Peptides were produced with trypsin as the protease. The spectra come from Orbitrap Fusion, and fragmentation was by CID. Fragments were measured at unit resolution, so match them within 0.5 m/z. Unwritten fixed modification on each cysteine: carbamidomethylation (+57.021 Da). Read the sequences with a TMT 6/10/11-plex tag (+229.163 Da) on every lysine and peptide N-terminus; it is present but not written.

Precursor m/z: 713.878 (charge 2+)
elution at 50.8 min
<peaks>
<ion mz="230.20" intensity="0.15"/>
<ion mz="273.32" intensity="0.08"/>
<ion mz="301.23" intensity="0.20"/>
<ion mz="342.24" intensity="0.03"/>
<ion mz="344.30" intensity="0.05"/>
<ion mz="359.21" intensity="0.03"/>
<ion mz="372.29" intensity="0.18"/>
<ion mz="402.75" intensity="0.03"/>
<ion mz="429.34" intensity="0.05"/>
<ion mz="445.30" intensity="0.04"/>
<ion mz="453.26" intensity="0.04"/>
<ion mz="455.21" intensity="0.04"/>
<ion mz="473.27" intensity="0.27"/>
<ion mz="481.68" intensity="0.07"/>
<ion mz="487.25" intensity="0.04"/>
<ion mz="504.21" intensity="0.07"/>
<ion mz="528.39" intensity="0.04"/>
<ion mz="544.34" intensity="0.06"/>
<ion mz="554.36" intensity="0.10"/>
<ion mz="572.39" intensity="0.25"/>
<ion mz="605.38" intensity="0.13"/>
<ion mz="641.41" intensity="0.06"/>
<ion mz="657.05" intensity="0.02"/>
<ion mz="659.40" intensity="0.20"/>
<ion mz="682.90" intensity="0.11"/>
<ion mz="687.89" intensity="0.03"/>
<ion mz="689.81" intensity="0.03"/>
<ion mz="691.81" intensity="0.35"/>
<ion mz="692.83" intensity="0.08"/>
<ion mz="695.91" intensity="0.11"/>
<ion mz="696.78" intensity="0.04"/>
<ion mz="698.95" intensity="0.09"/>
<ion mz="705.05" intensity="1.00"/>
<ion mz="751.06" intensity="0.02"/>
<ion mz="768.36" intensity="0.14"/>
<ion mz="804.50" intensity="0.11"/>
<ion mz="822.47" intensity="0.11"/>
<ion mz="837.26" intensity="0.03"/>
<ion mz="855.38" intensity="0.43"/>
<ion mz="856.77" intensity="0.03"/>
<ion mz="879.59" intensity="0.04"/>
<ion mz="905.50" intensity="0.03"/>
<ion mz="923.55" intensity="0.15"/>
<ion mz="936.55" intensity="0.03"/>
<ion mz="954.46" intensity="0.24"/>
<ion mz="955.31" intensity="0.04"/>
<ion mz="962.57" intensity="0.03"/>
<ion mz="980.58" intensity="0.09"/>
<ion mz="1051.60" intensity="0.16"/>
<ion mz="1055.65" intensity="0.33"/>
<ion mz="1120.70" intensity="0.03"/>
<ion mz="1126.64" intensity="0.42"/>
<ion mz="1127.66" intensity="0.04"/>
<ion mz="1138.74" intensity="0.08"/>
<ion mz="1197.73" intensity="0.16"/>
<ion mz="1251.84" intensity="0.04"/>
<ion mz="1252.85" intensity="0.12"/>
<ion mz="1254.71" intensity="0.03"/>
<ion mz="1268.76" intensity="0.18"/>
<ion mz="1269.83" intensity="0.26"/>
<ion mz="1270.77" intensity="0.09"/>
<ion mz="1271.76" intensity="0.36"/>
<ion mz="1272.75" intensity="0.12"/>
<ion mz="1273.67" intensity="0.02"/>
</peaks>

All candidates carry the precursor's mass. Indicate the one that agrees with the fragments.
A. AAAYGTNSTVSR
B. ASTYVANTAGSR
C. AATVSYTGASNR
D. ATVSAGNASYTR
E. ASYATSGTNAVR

The answer is C. b and y ions matched in the spectrum: 6 for A, 7 for B, 19 for C, 6 for D and 4 for E.

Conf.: 99%
Peak assignments: 504.21 y5+; 605.38 y6+; 768.36 y7+; 855.38 y8+; 954.46 y9+; 1055.65 y10+; 528.39 y10++; 1126.64 y11+; 301.23 b1+; 372.29 b2+; 473.27 b3+; 572.39 b4+; 659.40 b5+; 822.47 b6+; 923.55 b7+; 980.58 b8+; 1051.60 b9+; 1138.74 b10+; 359.21 y3-NH3+; 429.34 y4-H2O+; 487.25 y5-NH3+; 936.55 y9-H2O+; 455.21 b3-H2O+; 554.36 b4-H2O+; 641.41 b5-H2O+; 804.50 b6-H2O+; 905.50 b7-H2O+; 962.57 b8-H2O+; 1120.70 b10-H2O+; 273.32 a1+; 344.30 a2+; 445.30 a3+; 544.34 a4+; 705.05 parent-H2O++; 955.31 y9+ M+1; 1127.66 y11+ M+1